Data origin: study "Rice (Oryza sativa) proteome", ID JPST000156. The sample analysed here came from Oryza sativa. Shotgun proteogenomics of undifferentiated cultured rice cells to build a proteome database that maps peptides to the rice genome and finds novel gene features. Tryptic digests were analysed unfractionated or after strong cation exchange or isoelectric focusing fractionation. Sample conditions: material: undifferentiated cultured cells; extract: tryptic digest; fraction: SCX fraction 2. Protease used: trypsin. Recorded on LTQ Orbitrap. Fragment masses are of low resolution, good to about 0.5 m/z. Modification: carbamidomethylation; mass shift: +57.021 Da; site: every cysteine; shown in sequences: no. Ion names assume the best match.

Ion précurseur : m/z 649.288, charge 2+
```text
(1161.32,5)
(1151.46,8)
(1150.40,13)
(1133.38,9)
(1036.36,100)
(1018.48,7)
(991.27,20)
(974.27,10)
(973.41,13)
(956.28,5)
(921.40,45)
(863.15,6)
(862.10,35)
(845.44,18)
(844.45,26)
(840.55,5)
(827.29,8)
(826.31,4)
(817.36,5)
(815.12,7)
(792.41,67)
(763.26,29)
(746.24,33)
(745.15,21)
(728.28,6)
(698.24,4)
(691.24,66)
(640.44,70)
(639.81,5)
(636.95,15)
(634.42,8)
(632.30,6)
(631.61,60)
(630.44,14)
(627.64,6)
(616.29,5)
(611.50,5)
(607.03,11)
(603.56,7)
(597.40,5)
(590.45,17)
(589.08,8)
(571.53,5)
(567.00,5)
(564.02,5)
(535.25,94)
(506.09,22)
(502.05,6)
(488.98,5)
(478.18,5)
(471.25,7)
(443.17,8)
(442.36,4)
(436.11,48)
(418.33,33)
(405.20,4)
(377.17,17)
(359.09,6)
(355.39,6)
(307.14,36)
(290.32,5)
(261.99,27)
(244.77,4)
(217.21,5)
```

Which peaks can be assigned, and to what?
307.14,y2 +CK
436.11,y3 +E
535.25,y4 +V
634.42,y5 +V
691.24,y6 +G
792.41,y7 +T
921.40,y8 +E
1036.36,y9 +D
1150.40,y10 +N
261.99,b2 +FN
377.17,b3 +D
506.09,b4 +E
607.03,b5 +T
763.26,b7 +GV
991.27,b9 +VE
616.29,y5-H2O
1018.48,y9-H2O
359.09,b3-H2O
488.98,b4-NH3
589.08,b5-H2O
745.15,b7-H2O
746.24,b7-NH3
844.45,b8-H2O
973.41,b9-H2O
478.18,a4
1133.38,b10-H2O or y10-NH3
640.44,p-H2O^2
845.44,b8-H2O M+1
974.27,b9-H2O M+1

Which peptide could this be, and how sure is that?
FNDETGVVECK, firm

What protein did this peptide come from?
6-phosphofructo-2-kinase domain-containing protein (OsJ_10467, B9F7T3), residues 457 to 467 (shared; other genes: 1).

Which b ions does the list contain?
b2, b3, b4, b5, b7 and b9.